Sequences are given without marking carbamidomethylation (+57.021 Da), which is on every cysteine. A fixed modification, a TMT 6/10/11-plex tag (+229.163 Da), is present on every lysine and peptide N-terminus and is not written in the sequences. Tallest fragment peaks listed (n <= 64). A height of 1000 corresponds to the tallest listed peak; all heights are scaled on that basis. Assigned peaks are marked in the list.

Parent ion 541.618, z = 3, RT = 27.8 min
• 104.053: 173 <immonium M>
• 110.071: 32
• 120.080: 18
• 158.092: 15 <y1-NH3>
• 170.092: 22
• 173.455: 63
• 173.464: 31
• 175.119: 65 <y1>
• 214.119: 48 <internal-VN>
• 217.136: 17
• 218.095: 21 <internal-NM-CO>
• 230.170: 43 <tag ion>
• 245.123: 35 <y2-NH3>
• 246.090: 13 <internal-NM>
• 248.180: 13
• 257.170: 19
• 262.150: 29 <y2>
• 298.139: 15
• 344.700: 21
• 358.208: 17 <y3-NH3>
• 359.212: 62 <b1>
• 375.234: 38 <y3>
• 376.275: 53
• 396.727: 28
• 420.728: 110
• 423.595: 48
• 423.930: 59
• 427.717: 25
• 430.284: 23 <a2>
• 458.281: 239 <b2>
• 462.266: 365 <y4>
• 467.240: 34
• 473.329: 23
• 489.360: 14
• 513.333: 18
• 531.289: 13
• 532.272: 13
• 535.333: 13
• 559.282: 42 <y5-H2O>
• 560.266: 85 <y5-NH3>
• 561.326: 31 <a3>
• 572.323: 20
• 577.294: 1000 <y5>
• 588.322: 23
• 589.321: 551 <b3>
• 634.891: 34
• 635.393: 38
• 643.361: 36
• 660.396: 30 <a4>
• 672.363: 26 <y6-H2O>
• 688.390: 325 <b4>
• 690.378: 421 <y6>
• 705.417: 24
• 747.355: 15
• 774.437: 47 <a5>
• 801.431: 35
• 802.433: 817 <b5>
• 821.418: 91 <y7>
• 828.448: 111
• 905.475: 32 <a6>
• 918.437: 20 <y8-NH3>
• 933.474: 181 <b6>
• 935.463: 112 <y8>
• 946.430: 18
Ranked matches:
1. EVMVNMLN[Deamidated]SLSR | secure
Modified residues: deamidation on N8; Calculated mass: 1621.8371 Da; Source protein: Sperm microtubule inner protein 6 (SPMIP6, Q8NCR6); Position in protein: 160-171; Measured neutral mass: 1621.832 Da; Residues whose order the peaks leave open: none

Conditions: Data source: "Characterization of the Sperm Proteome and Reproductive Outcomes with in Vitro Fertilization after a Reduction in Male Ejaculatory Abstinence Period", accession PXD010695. Organism: Homo sapiens. Conditions of this sample: material: sperm from semen; clinical group: normal. For digestion, trypsin was used. Fragmentation: HCD; instrument: Orbitrap Fusion.